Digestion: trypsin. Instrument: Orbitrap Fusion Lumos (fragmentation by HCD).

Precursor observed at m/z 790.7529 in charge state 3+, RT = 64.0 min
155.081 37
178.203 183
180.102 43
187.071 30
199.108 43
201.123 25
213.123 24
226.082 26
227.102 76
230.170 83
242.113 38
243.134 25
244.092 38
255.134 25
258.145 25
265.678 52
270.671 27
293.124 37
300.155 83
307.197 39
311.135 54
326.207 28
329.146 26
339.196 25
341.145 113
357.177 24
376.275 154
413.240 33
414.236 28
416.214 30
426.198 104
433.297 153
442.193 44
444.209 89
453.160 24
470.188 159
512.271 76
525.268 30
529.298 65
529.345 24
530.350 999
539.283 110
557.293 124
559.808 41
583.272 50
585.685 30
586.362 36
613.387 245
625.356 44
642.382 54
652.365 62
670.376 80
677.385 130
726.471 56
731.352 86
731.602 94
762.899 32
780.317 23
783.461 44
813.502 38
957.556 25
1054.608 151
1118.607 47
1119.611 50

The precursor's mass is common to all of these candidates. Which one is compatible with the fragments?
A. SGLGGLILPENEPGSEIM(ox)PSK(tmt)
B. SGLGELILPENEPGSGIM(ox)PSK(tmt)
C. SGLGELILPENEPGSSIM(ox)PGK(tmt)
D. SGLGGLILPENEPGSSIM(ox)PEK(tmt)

Answer: C (SGLGELILPENEPGSSIM(ox)PGK(tmt)). Tally of matched b and y ions: 2 for A, 8 for B, 13 for C and 2 for D.

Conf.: near certain
Assignments: 530.350 = y3 | 613.387 = y4-CH4SO | 470.188 = internal-PENE | 376.275 = y1 | 433.297 = y2 | 1054.608 = y9-CH4SO | 677.385 = y4 | 557.293 = b6 | 341.145 = internal-PEN | 539.283 = b6-H2O | 426.198 = b5-H2O | 444.209 = b5 | 230.170 = tag ion | 300.155 = internal-LGE | 670.376 = b7 | 227.102 = internal-PE | 529.298 = a6 | 652.365 = b7-H2O | 726.471 = y5-CH4SO | 642.382 = a7 | 265.678 = y3++ | 1119.611 = y9 isotope | 1118.607 = y9 | 783.461 = b8 | 199.108 = internal-PE-CO | 559.808 = y9++ | 307.197 = y4-CH4SO++ | 244.092 = internal-EN | 242.113 = internal-PGS | 813.502 = y6-CH4SO | 155.081 = internal-PG | 413.240 = internal-LGEL | 187.071 = internal-GE | 416.214 = a5 | 226.082 = internal-EN-H2O | 329.146 = internal-PGSS | 243.134 = internal-EL | 957.556 = y8-CH4SO | 339.196 = y4++ | 258.145 = b3 | 201.123 = internal-SI | 357.177 = internal-GLGE